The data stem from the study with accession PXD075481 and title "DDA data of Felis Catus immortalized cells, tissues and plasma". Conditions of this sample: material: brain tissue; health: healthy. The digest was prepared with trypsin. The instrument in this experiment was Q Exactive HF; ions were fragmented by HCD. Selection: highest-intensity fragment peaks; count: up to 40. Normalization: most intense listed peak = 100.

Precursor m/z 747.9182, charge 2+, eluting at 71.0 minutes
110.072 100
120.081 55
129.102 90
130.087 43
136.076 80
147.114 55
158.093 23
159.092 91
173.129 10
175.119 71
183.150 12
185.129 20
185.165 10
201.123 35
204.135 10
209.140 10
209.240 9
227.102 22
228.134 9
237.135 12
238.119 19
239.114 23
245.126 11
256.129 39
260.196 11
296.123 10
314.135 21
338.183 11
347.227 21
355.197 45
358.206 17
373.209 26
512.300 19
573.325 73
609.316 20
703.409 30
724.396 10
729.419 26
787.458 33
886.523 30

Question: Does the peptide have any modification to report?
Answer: No, nothing to report.

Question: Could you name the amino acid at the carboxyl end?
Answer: Lysine, written K.

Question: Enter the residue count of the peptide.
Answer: 13 residues in total.

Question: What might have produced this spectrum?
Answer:
1. IAWTHVTIPESLK 99%

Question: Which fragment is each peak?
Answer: 110.072 [immonium H] | 129.102 [y1-H2O] | 130.087 [y1-NH3] | 147.114 [y1] | 159.092 [immonium W] | 173.129 [int. VT-CO] | 185.129 [b2] | 201.123 [int. VT] | 209.140 [int. HV-CO] | 227.102 [int. PE] | 237.135 [int. HV] | 239.114 [int. TH] | 260.196 [y2] | 296.123 [int. PES-H2O] | 314.135 [int. PES] | 338.183 [int. THV] | 347.227 [y3] | 512.300 [y9(2+)] | 573.325 [y5] | 609.316 [b5] | 787.458 [y7] | 886.523 [y8]

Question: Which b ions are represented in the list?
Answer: b2 and b5.

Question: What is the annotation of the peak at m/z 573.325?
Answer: m/z: 573.325 | Ion: y5 | Description: the last 5 residues (PESLK), charge 1+

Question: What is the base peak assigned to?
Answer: m/z 110.072 represents immonium H, namely the immonium ion of histidine.